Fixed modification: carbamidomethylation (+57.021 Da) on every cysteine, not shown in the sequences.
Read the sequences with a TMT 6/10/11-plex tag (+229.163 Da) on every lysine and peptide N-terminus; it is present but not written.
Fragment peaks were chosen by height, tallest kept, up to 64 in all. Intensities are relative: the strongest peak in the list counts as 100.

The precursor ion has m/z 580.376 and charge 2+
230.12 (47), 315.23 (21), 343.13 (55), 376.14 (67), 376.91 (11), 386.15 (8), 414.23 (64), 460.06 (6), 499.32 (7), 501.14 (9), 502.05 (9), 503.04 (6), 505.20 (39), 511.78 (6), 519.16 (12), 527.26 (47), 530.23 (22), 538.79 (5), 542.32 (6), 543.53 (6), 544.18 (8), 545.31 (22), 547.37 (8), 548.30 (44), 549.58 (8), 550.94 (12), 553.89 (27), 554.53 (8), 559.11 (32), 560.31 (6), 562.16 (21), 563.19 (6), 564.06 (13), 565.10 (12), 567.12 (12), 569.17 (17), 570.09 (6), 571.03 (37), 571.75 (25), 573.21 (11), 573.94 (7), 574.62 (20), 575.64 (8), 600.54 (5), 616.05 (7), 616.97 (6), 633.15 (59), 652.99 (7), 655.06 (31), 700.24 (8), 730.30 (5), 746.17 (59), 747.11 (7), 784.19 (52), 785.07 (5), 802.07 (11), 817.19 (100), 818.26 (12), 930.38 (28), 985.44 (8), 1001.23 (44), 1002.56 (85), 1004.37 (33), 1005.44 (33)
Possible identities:
1. LLAAGEK: 0.65
2. LALAGEK: 0.15
Two adjacent residues could be the other way round.
Measured neutral mass: 1158.737 Da
Annotated peaks, assuming the first: 315.23 -> a1 | 343.13 -> b1 | 376.14 -> y1 | 499.32 -> a3 | 505.20 -> y2 | 527.26 -> b3 | 544.18 -> y3-18 | 562.16 -> y3 | 563.19 -> y3 iso1 | 571.03 -> precursor-18^2 | 633.15 -> y4 | 784.19 -> b6 | 785.07 -> b6 iso1 | 817.19 -> y6 | 818.26 -> y6 iso1

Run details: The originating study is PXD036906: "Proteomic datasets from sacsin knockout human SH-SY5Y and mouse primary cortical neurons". Derived from Mus musculus. enzyme=trypsin. The method of fragmentation was CID. MS2 resolution: low (0.5 m/z tolerance).